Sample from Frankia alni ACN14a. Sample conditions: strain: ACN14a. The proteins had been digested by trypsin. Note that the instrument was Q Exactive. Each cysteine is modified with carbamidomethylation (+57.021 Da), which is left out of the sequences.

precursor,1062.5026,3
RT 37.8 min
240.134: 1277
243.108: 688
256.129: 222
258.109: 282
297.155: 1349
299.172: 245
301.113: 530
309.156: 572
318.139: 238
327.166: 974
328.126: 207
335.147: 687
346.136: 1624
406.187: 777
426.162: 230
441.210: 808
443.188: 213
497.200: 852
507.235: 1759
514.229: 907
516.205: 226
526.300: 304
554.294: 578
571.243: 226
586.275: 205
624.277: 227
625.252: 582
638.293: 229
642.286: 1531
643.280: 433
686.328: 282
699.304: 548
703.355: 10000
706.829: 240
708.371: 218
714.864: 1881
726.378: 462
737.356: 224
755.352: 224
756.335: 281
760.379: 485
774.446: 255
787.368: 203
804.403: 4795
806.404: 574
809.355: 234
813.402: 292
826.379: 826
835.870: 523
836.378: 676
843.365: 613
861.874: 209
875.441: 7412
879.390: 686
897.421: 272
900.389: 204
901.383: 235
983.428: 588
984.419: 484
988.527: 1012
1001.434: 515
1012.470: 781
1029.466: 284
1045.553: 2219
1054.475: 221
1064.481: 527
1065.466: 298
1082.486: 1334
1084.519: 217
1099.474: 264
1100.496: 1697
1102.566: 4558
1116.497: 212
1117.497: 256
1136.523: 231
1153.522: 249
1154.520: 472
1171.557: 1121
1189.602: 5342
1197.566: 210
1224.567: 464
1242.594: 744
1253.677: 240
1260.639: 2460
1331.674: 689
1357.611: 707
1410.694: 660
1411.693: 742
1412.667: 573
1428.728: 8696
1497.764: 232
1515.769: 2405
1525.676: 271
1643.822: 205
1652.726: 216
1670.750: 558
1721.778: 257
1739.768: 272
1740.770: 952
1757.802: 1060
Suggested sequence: SSGNPAQGGSGTVAADANQSPAASGGIATPVTACR, probability 99%
Elemental formula: C127H209N43O51S; Theoretical neutral mass: 3184.4803 Da; Backbone bonds with an ion: 27 of 34; Protein: NDP-hexose 3-C-methyltransferase protein (FRAAL6253, Q0RCE9); Protein positions: 2-36; Taxon: Frankia alni; Residues the ladder does not order: S1-N4, A17-N18, P30-V31, C34-R35
Annotation: 240.13 [internal PAA], 243.11 [internal NQ], 256.13 [internal SPA], 258.11 [internal AAD], 297.16 [internal PAQ], 299.17 [internal GGIA], 301.11 [internal DAN], 318.14 [a4], 327.17 [internal SPAA], 328.13 [b4-H2O], 335.15 [y2], 346.14 [b4], 406.19 [y3], 426.16 [b5-NH3], 441.21 [internal PAASGG], 443.19 [b5], 497.20 [b6-NH3], 507.24 [y4], 514.23 [b6], 624.28 [b7-H2O], 625.25 [b7-NH3], 642.29 [b7], 686.33 [y6-NH3], 699.30 [b8], 703.36 [y6], 714.86 [y15++], 756.34 [b9], 787.37 [y7-NH3], 804.40 [y7], 813.40 [y17-H2O++], 843.37 [b10], 875.44 [y8], 900.39 [b11], 983.43 [b12-H2O], 984.42 [b12-NH3], 988.53 [y9], 1001.43 [b12], 1045.55 [y10], 1082.49 [b13-H2O], 1084.52 [y23-NH3++], 1100.50 [b13], 1102.57 [y11], 1153.52 [b14-H2O], 1154.52 [b14-NH3], 1189.60 [y12], 1224.57 [b15-H2O], 1242.59 [b15], 1260.64 [y13], 1331.67 [y14], 1357.61 [b16], 1410.69 [y15-H2O], 1411.69 [y15-NH3], 1428.73 [y15], 1497.76 [y16-H2O], 1515.77 [y16], 1525.68 [b18-NH3], 1643.82 [y17], 1652.73 [b19-H2O], 1670.75 [b19], 1739.77 [b20-H2O], 1740.77 [b20-NH3], 1757.80 [b20]